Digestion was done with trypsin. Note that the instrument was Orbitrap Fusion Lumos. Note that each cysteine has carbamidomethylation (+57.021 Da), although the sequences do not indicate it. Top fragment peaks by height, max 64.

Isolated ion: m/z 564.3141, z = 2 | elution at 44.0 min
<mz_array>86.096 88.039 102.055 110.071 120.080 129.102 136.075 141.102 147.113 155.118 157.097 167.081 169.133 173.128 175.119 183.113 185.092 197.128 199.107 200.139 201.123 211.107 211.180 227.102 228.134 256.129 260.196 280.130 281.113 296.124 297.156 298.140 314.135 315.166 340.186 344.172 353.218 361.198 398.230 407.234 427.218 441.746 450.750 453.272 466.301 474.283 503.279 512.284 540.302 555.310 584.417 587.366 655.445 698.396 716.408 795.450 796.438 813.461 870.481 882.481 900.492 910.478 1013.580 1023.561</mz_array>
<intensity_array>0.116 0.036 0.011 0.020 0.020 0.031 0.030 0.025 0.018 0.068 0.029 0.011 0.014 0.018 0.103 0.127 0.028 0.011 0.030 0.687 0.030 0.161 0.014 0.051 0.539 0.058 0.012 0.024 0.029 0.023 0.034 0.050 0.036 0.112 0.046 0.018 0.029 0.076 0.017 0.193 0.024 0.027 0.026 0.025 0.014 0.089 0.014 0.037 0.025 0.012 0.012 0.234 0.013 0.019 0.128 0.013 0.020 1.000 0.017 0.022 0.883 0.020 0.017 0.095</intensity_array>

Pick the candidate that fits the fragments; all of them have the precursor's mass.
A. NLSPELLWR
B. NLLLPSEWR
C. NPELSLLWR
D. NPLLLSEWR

NLSPELLWR, candidate A. Matches among the b and y ions: 12 for A, 6 for B, 5 for C and 3 for D.

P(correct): 99%
Labelled peaks: 86.096 = imm. L/I, 102.055 = imm. E, 157.097 = internal-SP-CO, 167.081 = internal-SP-H2O, 173.128 = internal-LS-CO, 175.119 = y1+, 183.113 = internal-LS-H2O, 185.092 = internal-SP, 199.107 = internal-PE-CO, 200.139 = a2+, 201.123 = internal-LS, 211.107 = b2-NH3+, 227.102 = internal-PE, 228.134 = b2+, 296.124 = internal-SPE-H2O, 297.156 = b3-H2O+, 298.140 = b3-NH3+, 314.135 = internal-SPE, 315.166 = b3+, 340.186 = internal-PEL, 344.172 = y2-NH3+, 361.198 = y2+, 398.230 = y6-H2O++, 407.234 = y6++, 427.218 = internal-LSPE, 441.746 = y7-H2O++, 450.750 = y7++, 453.272 = internal-PELL, 474.283 = y3+, 555.310 = prec-H2O++, 587.366 = y4+, 698.396 = y5-H2O+, 716.408 = y5+, 795.450 = y6-H2O+, 796.438 = y6-NH3+, 813.461 = y6+, 882.481 = y7-H2O+, 900.492 = y7+, 1013.580 = y8+